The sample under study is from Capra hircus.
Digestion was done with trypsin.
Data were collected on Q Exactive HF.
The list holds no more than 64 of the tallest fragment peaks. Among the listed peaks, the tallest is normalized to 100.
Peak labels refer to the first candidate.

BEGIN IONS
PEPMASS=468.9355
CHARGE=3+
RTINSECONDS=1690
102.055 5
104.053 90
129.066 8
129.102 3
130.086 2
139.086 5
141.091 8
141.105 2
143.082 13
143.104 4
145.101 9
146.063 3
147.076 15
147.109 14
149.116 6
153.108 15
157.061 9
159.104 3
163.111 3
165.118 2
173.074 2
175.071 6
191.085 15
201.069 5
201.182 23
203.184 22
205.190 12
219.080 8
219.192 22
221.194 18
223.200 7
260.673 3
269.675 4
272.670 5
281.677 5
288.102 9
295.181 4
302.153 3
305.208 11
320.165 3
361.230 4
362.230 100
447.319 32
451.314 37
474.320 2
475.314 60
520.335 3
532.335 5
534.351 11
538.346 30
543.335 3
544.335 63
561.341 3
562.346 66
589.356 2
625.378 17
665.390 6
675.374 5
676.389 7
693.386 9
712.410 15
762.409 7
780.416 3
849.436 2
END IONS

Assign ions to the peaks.
104.053 Imm-M | 147.076 internal-SS-CO | 157.061 internal-SS-H2O | 175.071 internal-SS | 191.085 internal-SM-CO | 201.069 internal-SM-H2O | 219.080 internal-SM | 260.673 y2-H2O^2+ | 269.675 y2^2+ | 305.208 cleaved tag | 362.230 b1 | 447.319 a2 | 451.314 y1 | 475.314 b2 | 520.335 y2-H2O | 534.351 a3 | 538.346 y2 | 544.335 b3-H2O | 562.346 b3 | 625.378 y3 | 665.390 a4 | 675.374 b4-H2O | 693.386 b4 | 712.410 y4 | 762.409 b5-H2O | 780.416 b5 | 849.436 b6-H2O

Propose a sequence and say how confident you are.
[+304.2054]-GISMSSSK[+304.2054] [99%]